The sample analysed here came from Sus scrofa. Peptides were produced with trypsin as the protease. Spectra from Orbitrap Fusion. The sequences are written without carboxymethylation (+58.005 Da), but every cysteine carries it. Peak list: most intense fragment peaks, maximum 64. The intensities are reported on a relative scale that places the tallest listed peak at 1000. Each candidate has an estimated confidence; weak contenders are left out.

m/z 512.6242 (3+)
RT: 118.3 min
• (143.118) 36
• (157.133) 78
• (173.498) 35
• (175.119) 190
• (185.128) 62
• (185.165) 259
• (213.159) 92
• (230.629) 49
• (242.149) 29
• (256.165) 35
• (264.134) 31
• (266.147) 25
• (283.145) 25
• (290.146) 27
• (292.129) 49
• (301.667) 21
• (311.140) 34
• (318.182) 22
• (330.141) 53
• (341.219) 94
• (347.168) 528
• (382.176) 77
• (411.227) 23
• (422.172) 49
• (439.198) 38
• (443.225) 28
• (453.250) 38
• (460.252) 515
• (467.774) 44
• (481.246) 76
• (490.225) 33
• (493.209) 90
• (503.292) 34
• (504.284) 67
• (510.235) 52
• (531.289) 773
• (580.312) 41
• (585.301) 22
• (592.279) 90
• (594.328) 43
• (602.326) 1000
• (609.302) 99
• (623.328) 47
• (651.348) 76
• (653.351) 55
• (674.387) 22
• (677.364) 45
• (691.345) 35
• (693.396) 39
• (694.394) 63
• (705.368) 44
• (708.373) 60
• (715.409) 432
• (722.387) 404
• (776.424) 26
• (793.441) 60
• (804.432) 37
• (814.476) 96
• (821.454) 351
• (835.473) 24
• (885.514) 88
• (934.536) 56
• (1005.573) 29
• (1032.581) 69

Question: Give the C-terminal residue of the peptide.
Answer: R, that is, arginine.

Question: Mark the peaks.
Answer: 175.12 = y1 +R, 290.15 = y2 +D, 347.17 = y3 +G, 460.25 = y4 +I, 230.63 = y4++, 531.29 = y5 +A, 266.15 = y5++, 602.33 = y6 +A, 301.67 = y6++, 715.41 = y7 +I, 814.48 = y8 +V, 885.51 = y9 +A, 1032.58 = y10 +F, 213.16 = b2 +VI, 341.22 = b3 +Q, 504.28 = b4 +Y, 651.35 = b5 +F, 722.39 = b6 +A, 821.45 = b7 +V, 934.54 = b8 +I, 1005.57 = b9 +A, 330.14 = y3-NH3, 443.23 = y4-NH3, 585.30 = y6-NH3, 653.35 = y12-H2O++, 804.43 = b7-NH3, 185.17 = a2, 694.39 = a6, 157.13 = int(IA-CO), 185.13 = int(IA), 242.15 = int(IQ), 256.17 = int(IAA), 264.13 = int(QY-CO), 283.15 = int(YF-CO), 292.13 = int(QY), 311.14 = int(YF), 318.18 = int(FAV), 382.18 = int(YFA), 439.20 = int(QYF), 481.25 = int(YFAV), 510.24 = int(QYFA)

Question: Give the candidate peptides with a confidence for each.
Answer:
1. VIQYFAVIAAIGDR, 99%

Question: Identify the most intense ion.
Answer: The m/z 602.326 peak is y6, meaning the last 6 residues (AAIGDR), charge 1+.

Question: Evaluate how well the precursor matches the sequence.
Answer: The calculated m/z is 512.6242, so the error is 0.0 ppm.